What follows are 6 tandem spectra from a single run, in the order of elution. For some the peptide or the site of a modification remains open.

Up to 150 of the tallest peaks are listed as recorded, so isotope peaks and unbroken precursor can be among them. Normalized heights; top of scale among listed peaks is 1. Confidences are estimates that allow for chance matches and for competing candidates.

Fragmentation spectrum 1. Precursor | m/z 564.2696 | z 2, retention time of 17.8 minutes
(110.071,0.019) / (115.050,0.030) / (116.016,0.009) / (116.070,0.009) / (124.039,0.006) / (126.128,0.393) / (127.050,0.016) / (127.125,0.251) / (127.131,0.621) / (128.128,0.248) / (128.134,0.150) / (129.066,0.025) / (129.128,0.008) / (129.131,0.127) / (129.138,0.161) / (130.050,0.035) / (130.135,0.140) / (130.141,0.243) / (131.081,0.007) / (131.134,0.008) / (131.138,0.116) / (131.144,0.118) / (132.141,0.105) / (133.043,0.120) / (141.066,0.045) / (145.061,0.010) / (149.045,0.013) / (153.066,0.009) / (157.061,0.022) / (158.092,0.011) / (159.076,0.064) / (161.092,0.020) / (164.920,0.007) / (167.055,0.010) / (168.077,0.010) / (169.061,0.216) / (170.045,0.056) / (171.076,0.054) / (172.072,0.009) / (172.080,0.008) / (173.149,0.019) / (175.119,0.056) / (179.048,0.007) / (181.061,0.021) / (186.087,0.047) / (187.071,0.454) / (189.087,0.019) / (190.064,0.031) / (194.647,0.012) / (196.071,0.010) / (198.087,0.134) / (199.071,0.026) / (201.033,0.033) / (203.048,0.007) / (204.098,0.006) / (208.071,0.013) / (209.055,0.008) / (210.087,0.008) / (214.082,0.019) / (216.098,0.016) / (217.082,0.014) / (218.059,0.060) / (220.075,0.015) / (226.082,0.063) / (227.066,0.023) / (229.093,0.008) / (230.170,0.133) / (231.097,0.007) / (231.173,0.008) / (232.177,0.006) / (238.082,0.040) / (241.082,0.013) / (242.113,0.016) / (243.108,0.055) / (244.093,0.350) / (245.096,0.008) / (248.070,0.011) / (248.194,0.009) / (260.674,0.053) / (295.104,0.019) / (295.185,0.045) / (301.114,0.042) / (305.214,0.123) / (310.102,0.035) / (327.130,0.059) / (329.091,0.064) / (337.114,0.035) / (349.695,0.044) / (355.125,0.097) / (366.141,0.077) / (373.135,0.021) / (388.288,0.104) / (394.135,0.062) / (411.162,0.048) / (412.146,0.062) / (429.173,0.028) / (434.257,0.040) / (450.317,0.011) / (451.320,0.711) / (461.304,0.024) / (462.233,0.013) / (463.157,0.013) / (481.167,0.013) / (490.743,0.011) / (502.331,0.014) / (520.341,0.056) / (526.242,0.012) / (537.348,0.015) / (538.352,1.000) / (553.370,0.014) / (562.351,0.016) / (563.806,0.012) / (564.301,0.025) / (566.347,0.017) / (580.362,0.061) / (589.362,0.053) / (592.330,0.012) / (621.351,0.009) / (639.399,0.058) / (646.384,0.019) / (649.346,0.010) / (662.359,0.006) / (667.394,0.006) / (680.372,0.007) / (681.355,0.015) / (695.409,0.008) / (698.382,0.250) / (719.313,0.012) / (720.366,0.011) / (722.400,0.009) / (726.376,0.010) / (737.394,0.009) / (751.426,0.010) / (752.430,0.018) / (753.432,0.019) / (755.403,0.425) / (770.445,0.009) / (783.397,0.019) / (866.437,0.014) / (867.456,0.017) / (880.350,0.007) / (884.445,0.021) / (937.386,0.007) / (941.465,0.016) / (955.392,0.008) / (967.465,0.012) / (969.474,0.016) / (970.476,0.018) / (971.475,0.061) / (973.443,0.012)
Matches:
1. EGGEGC[Carbamidomethyl]SK[TMTpro]	99%
Order taken from the database: E1-G2
Annotation: 538.352 -> y2 | 451.320 -> y1 | 127.131 -> tag reporter | 187.071 -> b2 | 755.403 -> y4 | 126.128 -> tag reporter | 244.093 -> b3 | 127.125 -> tag reporter | 698.382 -> y3 | 128.128 -> tag reporter | 130.141 -> tag reporter | 169.061 -> b2-H2O | 129.138 -> tag reporter | 128.134 -> tag reporter | 130.135 -> tag reporter | 129.131 -> tag reporter | 305.214 -> tag ion | 133.043 -> imm C(cam) | 131.144 -> tag reporter | 131.138 -> tag reporter | 132.141 -> tag reporter | 355.125 -> b4-H2O | 159.076 -> a2 | 226.082 -> b3-H2O | 412.146 -> b5-H2O | 218.059 -> GC[Carbamidomethyl] internal | 520.341 -> y2-H2O | 301.114 -> GGEG internal | 190.064 -> GC[Carbamidomethyl]-CO internal | 115.050 -> GG internal | 884.445 -> y5 | 373.135 -> b4 | 941.465 -> y6 | 216.098 -> a3 | 681.355 -> y3-NH3 | 220.075 -> C[Carbamidomethyl]S-CO internal | 866.437 -> y5-H2O | 462.233 -> y6-H2O 2+ | 490.743 -> y7-H2O 2+ | 248.070 -> C[Carbamidomethyl]S internal | 737.394 -> y4-H2O | 129.128 -> tag reporter | 131.134 -> tag reporter | 245.096 -> b3 iso1 | 680.372 -> y3-H2O

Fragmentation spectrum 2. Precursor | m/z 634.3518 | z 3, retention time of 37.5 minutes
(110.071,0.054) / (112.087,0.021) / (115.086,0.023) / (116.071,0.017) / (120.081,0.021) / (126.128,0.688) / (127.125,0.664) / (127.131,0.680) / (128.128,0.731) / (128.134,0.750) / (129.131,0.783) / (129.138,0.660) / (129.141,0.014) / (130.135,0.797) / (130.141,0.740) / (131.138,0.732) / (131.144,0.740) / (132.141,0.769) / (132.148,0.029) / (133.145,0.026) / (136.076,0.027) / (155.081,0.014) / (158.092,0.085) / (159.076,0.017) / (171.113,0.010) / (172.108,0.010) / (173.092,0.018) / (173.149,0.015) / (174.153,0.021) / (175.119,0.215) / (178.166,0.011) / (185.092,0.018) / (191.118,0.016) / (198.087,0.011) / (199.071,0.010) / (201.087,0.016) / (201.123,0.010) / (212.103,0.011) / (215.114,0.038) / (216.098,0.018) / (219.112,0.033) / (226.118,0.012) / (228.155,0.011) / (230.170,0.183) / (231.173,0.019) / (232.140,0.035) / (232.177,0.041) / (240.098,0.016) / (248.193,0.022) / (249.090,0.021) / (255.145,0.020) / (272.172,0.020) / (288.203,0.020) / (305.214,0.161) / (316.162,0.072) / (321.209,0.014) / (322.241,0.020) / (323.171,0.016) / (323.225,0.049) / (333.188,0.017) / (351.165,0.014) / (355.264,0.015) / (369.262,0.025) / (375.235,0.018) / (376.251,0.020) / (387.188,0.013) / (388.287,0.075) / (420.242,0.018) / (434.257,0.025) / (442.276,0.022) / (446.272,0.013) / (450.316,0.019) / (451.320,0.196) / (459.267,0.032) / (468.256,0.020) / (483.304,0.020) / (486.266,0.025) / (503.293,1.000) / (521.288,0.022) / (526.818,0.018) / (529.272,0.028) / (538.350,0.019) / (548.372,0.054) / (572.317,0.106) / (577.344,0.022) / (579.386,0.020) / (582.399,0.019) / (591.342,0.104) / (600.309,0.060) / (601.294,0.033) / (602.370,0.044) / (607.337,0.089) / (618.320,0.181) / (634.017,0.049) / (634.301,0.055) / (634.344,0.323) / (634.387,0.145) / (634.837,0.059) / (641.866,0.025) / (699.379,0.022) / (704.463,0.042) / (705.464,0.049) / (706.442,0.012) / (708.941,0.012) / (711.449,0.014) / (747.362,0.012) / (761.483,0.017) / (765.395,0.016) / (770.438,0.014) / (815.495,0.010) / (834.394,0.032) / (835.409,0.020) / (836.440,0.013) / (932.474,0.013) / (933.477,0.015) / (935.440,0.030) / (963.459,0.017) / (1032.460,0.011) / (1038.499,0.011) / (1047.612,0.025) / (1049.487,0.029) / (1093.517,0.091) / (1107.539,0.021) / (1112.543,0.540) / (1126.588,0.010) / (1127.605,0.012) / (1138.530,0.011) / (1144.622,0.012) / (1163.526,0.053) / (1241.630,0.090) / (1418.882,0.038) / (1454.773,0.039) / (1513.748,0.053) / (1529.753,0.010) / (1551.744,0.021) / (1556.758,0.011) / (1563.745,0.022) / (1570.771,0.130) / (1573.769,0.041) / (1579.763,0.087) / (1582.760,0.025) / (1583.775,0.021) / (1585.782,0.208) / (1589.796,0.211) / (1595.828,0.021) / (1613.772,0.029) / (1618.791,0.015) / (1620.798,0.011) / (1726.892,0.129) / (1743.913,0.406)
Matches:
1. [TMTpro]-K[TMTpro]NNTSEN[Deamidated]GLTGR selected as M+1	90%
Order taken from the database: none
Annotation: 503.293 -> y5 | 130.135 -> tag reporter | 129.131 -> tag reporter | 132.141 -> tag reporter | 128.134 -> tag reporter | 130.141 -> tag reporter | 131.144 -> tag reporter | 131.138 -> tag reporter | 128.128 -> tag reporter | 126.128 -> tag reporter | 127.131 -> tag reporter | 127.125 -> tag reporter | 129.138 -> tag reporter | 175.119 -> y1 | 618.320 -> y6 | 305.214 -> tag ion | 158.092 -> y1-NH3 | 316.162 -> y3-NH3 | 600.309 -> y6-H2O | 1163.526 -> y11 | 634.017 -> parent 3+ | 1454.773 -> b8 | 215.114 -> y2-NH3 | 232.140 -> y2 | 601.294 -> y6-NH3 | 834.394 -> y8 | 935.440 -> y9 | 1049.487 -> y10 | 132.148 -> tag reporter | 133.145 -> tag reporter | 486.266 -> y5-NH3 | 369.262 -> b1 2+ | 641.866 -> b6 2+ | 699.379 -> b7 2+ | 577.344 -> b5 2+ | 112.087 -> imm R-NH3 | 483.304 -> b3 2+ | 333.188 -> y3 | 129.141 -> tag reporter | 446.272 -> y4 | 387.188 -> N[Deamidated]GLT internal | 747.362 -> y7 | 1032.460 -> y10-NH3

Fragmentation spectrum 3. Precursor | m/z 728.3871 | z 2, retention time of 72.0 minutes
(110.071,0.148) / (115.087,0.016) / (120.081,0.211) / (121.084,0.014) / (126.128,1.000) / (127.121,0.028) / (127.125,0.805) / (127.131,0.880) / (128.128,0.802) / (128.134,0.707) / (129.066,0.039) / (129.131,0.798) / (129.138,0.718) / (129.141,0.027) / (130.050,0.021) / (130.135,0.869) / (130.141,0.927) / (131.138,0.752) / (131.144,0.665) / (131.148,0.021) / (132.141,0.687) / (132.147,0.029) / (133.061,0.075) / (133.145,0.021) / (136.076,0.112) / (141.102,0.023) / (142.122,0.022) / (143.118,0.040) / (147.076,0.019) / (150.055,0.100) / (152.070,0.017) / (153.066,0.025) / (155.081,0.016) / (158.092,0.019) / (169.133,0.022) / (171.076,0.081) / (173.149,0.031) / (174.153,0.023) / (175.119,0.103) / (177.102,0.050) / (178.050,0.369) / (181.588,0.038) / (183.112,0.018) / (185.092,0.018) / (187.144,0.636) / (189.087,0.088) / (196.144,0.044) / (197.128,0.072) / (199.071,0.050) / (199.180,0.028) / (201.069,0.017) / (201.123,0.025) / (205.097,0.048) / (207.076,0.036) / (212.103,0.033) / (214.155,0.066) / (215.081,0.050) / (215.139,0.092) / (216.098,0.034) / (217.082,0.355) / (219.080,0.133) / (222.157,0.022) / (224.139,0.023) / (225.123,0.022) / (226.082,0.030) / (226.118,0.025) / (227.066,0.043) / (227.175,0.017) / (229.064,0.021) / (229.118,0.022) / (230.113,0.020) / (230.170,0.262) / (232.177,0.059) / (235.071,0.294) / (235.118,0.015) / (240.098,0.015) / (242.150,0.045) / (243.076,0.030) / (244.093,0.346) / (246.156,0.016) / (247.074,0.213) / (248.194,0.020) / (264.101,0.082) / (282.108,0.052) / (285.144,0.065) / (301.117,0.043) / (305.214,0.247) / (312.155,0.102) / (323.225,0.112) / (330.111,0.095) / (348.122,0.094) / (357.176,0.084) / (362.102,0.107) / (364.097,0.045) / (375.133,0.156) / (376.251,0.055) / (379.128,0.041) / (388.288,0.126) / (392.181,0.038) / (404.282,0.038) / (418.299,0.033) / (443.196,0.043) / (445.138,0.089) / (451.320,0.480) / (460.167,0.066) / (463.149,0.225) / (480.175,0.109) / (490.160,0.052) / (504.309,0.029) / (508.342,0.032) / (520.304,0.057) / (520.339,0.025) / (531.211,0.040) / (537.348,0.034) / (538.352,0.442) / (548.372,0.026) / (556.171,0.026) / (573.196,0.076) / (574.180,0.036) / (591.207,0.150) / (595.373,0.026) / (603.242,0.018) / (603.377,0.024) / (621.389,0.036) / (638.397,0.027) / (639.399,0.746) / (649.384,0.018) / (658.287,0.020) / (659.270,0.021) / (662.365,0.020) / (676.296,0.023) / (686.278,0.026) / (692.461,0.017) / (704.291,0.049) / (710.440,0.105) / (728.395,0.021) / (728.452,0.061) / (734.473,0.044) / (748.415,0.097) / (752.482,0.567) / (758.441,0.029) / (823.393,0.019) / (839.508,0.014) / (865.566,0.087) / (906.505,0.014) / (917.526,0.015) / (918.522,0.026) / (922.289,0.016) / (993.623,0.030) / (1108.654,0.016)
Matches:
1. TDMDQIITSK[TMTpro]	99%
Order taken from the database: T1-D2
Annotation: 126.128 -> tag reporter | 130.141 -> tag reporter | 127.131 -> tag reporter | 130.135 -> tag reporter | 127.125 -> tag reporter | 128.128 -> tag reporter | 129.131 -> tag reporter | 131.138 -> tag reporter | 639.399 -> y3 | 129.138 -> tag reporter | 128.134 -> tag reporter | 132.141 -> tag reporter | 131.144 -> tag reporter | 752.482 -> y4 | 451.320 -> y1 | 538.352 -> y2 | 217.082 -> b2 | 305.214 -> tag ion | 463.149 -> b4 | 375.133 -> MDQ internal | 591.207 -> b5 | 362.102 -> DMD internal | 330.111 -> b3-H2O | 348.122 -> b3 | 445.138 -> b4-H2O | 189.087 -> a2 | 865.566 -> y5 | 357.176 -> DQI internal | 573.196 -> b5-H2O | 490.160 -> DMDQ internal | 199.071 -> b2-H2O | 704.291 -> b6 | 734.473 -> y4-H2O | 574.180 -> b5-NH3 | 621.389 -> y3-H2O | 993.623 -> y6 | 132.147 -> tag reporter | 127.121 -> tag reporter | 129.141 -> tag reporter | 686.278 -> b6-H2O | 520.339 -> y2-H2O | 676.296 -> a6 | 133.145 -> tag reporter | 131.148 -> tag reporter | 1108.654 -> y7

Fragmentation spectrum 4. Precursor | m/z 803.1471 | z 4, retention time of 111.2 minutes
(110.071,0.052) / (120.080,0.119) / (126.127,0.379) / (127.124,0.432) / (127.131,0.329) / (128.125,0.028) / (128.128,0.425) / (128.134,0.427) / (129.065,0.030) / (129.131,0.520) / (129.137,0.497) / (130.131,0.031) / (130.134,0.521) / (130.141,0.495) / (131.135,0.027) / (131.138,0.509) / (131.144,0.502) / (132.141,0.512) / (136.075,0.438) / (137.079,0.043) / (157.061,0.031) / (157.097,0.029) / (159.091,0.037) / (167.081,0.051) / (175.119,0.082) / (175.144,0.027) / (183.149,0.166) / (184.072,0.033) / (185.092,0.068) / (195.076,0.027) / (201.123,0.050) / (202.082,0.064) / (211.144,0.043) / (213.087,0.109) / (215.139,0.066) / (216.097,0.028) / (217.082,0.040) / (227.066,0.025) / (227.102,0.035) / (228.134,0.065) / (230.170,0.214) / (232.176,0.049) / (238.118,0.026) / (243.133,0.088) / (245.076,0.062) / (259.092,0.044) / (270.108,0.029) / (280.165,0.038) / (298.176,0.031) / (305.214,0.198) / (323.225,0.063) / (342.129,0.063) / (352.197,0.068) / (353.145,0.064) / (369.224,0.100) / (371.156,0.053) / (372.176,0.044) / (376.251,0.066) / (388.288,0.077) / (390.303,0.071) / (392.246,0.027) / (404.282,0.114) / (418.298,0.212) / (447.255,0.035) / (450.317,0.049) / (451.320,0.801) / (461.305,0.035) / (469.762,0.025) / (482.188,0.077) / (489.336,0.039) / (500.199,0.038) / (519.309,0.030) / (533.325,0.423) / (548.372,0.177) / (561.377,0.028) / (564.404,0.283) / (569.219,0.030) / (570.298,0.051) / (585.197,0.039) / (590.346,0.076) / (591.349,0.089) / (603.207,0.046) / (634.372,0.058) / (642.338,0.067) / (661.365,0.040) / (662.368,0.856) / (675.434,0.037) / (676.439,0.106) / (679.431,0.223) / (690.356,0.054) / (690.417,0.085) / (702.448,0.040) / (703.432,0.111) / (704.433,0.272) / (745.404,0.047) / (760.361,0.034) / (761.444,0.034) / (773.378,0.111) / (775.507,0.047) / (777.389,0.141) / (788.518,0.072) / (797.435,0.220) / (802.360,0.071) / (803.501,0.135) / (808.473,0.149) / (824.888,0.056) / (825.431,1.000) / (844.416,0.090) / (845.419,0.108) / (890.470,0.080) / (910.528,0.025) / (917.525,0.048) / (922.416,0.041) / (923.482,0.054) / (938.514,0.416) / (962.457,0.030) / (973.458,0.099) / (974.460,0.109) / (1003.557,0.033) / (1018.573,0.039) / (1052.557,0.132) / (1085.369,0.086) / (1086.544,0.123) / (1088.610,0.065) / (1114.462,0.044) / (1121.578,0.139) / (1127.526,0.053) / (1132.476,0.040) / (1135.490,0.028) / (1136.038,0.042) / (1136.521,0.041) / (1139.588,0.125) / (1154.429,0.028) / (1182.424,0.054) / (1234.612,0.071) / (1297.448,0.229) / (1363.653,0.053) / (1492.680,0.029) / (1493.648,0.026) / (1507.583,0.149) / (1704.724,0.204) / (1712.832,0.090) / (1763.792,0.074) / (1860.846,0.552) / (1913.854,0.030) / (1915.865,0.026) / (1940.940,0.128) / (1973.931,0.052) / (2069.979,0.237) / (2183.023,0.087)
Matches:
1. [TMTpro]-LDEYLNSPLPDEIDENSMEDIK[TMTpro] + a sodium ion in place of a proton (+21.982 Da) (site open)	90%
Annotation: 825.431 -> b4 | 662.368 -> b3 | 451.320 -> y1 | 1860.846 -> y13 | 130.134 -> tag reporter | 129.131 -> tag reporter | 132.141 -> tag reporter | 131.138 -> tag reporter | 131.144 -> tag reporter | 129.137 -> tag reporter | 130.141 -> tag reporter | 136.075 -> imm Y | 127.124 -> tag reporter | 128.134 -> tag reporter | 128.128 -> tag reporter | 533.325 -> b2 | 938.514 -> b5 | 126.127 -> tag reporter | 127.131 -> tag reporter | 564.404 -> y2 | 2069.979 -> b15 | 679.431 -> y3 | 797.435 -> a4 | 418.298 -> b1 | 305.214 -> tag ion | 183.149 -> PL-CO internal | 808.473 -> y4 | 1121.578 -> b7-H2O | 1052.557 -> b6 | 1940.940 -> b14 | 1139.588 -> b7 | 213.087 -> PD internal | 1712.832 -> b12 | 1763.792 -> y12 | 390.303 -> a1 | 185.092 -> SP internal | 228.134 -> LN internal | 202.082 -> NS internal | 245.076 -> DE internal | 634.372 -> a3 | 824.888 -> y11 2+ | 1127.526 -> y17-H2O 2+ | 1973.931 -> y14 | 167.081 -> SP-H2O internal | 211.144 -> PL internal | 137.079 -> imm Y iso1 | 922.416 -> y13-NH3 2+ | 217.082 -> DE-CO internal | 280.165 -> SPL-H2O internal | 184.072 -> NS-H2O internal | 298.176 -> SPL internal | 130.131 -> tag reporter | 157.097 -> SP-CO internal | 128.125 -> tag reporter | 131.135 -> tag reporter | 227.066 -> DE-H2O internal

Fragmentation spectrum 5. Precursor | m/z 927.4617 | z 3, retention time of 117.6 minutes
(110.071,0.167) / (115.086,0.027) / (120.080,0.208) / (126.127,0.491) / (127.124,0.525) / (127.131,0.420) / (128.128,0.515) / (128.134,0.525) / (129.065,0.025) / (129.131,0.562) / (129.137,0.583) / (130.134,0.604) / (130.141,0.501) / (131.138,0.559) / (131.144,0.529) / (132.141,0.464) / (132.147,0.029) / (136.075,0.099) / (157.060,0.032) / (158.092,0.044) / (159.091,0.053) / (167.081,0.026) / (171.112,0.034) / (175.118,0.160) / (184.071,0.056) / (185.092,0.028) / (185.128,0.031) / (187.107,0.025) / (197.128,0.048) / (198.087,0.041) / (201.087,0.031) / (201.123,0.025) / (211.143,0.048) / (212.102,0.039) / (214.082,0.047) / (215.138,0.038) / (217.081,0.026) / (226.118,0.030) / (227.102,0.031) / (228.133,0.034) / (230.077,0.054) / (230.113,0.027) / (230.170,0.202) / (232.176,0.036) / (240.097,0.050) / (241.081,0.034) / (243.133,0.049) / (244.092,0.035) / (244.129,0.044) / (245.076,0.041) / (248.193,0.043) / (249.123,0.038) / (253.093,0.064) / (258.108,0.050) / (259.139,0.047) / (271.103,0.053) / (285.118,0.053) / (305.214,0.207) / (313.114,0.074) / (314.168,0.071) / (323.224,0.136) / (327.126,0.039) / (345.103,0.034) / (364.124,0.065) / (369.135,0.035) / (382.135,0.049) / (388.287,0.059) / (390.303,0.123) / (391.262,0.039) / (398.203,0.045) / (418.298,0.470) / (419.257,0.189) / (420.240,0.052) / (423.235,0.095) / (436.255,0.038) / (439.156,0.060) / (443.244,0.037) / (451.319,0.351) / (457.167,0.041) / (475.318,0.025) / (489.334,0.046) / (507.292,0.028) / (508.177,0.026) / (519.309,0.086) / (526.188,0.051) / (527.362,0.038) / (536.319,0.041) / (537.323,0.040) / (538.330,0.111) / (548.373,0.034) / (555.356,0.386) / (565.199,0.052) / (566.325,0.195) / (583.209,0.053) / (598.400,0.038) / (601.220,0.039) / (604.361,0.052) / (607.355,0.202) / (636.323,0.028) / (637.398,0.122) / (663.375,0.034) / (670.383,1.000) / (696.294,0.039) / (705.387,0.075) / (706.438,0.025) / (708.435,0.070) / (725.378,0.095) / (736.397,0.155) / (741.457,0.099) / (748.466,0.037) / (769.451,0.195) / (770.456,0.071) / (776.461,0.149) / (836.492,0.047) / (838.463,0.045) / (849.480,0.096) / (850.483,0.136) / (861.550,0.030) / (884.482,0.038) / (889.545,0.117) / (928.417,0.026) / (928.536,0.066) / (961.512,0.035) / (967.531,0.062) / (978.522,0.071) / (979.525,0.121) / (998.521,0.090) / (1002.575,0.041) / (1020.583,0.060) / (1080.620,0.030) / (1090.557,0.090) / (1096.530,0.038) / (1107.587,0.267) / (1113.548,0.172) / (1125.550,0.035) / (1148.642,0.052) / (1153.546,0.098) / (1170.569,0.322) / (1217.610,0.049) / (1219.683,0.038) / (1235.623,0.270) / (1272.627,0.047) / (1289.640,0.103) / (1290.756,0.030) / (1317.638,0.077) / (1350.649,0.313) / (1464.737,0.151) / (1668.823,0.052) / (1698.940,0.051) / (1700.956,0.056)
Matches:
1. [TMTpro]-LHDVN[Deamidated]NDGFLDEQELEALFTR	80%
2. [TMTpro]-LHDVNN[Deamidated]DGFLDEQELEALFTR	20%
Localization is not certain.
Annotation (first sequence): 670.383 -> b3 | 130.134 -> tag reporter | 129.137 -> tag reporter | 129.131 -> tag reporter | 131.138 -> tag reporter | 131.144 -> tag reporter | 128.134 -> tag reporter | 127.124 -> tag reporter | 128.128 -> tag reporter | 130.141 -> tag reporter | 126.127 -> tag reporter | 418.298 -> b1 | 132.141 -> tag reporter | 127.131 -> tag reporter | 555.356 -> b2 | 1170.569 -> b8 | 1350.649 -> y11 | 1235.623 -> y10 | 120.080 -> imm F | 305.214 -> tag ion | 607.355 -> y5 | 769.451 -> b4 | 1113.548 -> b7 | 110.071 -> imm H | 175.118 -> y1 | 736.397 -> y6 | 390.303 -> a1 | 1289.640 -> a9 | 741.457 -> a4 | 1153.546 -> b8-NH3 | 849.480 -> y7 | 423.235 -> y3 | 998.521 -> b6 | 1317.638 -> b9 | 314.168 -> LEA internal | 978.522 -> y8 | 770.456 -> b4 iso1 | 253.093 -> HD internal | 230.077 -> N[Deamidated]N internal | 258.108 -> EQ internal | 240.097 -> EQ-H2O internal | 243.133 -> EL internal | 1217.610 -> y10-H2O | 259.139 -> y2-NH3 | 158.092 -> y1-NH3 | 245.076 -> DE internal | 536.319 -> y4 | 1096.530 -> b7-NH3 | 527.362 -> a2 | 215.138 -> EL-CO internal | 884.482 -> b5 | 249.123 -> FT internal | 345.103 -> N[Deamidated]ND internal | 201.087 -> EA internal | 185.128 -> AL internal | 132.147 -> tag reporter | 230.113 -> EQ-CO internal | 217.081 -> DE-CO internal

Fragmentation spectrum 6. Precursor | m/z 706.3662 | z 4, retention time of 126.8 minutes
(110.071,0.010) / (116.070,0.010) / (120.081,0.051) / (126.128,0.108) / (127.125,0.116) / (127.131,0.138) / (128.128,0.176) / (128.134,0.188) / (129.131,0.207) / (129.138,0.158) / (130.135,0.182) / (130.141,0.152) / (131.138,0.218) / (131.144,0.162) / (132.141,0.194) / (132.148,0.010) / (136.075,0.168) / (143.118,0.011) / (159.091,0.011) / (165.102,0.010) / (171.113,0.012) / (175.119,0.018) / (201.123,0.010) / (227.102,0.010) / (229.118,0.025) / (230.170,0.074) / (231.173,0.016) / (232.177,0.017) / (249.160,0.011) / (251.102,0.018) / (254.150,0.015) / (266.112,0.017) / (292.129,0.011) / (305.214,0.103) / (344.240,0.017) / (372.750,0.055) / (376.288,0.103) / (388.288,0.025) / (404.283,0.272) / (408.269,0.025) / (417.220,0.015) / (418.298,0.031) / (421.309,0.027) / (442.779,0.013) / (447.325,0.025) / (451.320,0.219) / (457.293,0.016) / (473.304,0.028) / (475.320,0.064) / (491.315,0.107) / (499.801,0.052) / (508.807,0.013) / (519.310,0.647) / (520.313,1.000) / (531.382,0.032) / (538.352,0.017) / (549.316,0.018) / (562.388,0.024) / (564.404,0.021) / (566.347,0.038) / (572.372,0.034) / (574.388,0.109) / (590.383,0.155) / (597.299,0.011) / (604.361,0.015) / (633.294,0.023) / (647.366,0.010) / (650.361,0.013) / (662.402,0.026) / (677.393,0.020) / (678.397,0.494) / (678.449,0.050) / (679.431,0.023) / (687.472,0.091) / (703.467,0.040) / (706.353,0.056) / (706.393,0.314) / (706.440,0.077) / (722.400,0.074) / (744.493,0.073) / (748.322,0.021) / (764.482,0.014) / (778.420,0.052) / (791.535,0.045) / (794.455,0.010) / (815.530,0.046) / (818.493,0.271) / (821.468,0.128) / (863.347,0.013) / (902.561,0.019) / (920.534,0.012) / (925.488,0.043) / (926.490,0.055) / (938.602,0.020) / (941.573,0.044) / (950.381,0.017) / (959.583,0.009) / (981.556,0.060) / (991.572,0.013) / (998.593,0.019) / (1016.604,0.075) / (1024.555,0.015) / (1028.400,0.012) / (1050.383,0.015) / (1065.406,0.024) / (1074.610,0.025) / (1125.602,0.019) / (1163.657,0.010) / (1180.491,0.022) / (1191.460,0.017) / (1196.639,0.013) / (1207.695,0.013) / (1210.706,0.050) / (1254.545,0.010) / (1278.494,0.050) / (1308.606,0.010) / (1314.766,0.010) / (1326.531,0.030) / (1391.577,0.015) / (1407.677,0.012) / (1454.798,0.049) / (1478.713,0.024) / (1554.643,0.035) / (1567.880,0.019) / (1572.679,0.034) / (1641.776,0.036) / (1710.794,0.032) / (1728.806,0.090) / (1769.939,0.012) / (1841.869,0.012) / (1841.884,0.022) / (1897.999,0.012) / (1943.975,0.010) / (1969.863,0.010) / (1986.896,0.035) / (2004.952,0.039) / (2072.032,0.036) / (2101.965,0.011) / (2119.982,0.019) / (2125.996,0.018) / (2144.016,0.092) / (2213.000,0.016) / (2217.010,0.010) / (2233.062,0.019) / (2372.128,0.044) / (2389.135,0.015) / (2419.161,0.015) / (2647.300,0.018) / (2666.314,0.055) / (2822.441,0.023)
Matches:
1. [TMTpro]-VSVLDYLSYAVYQQGDLDK[TMTpro] with a calcium ion in place of two protons (+37.947 Da); the site is not settled	90%
Annotation: 404.283 -> b1 | 818.493 -> b5 | 451.320 -> y1 | 131.138 -> tag reporter | 129.131 -> tag reporter | 132.141 -> tag reporter | 128.134 -> tag reporter | 130.135 -> tag reporter | 128.128 -> tag reporter | 136.075 -> imm Y | 131.144 -> tag reporter | 129.138 -> tag reporter | 590.383 -> b3 | 130.141 -> tag reporter | 127.131 -> tag reporter | 127.125 -> tag reporter | 126.128 -> tag reporter | 491.315 -> b2 | 305.214 -> tag ion | 376.288 -> a1 | 2144.016 -> b16 | 1728.806 -> y12 | 981.556 -> b6 | 2372.128 -> b18 | 703.467 -> b4 | 2004.952 -> y14 | 566.347 -> y2 | 1641.776 -> y11 | 572.372 -> b3-H2O | 1710.794 -> y12-H2O | 473.304 -> b2-H2O | 662.402 -> y3-NH3 | 1478.713 -> y10 | 562.388 -> a3 | 2822.441 -> parent | 679.431 -> y3 | 1841.884 -> y13 | 2233.062 -> y16 | 2119.982 -> y15 | 2125.996 -> b16-H2O | 549.316 -> y2-NH3 | 2419.161 -> y18 | 1407.677 -> y9 | 2101.965 -> y15-H2O | 1163.657 -> b8-H2O | 132.148 -> tag reporter | 1308.606 -> y8

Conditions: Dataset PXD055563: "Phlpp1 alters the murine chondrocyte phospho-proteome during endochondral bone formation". The biological source of the sample is Mus musculus. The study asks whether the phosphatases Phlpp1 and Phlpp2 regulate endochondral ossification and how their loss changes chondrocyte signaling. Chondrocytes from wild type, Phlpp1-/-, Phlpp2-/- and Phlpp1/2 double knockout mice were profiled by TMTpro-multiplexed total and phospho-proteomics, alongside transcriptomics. Sample conditions: material: chondrocytes; extract: total protein (unenriched); fraction: 05. The sample was digested using trypsin. Data acquired on Orbitrap Fusion Lumos.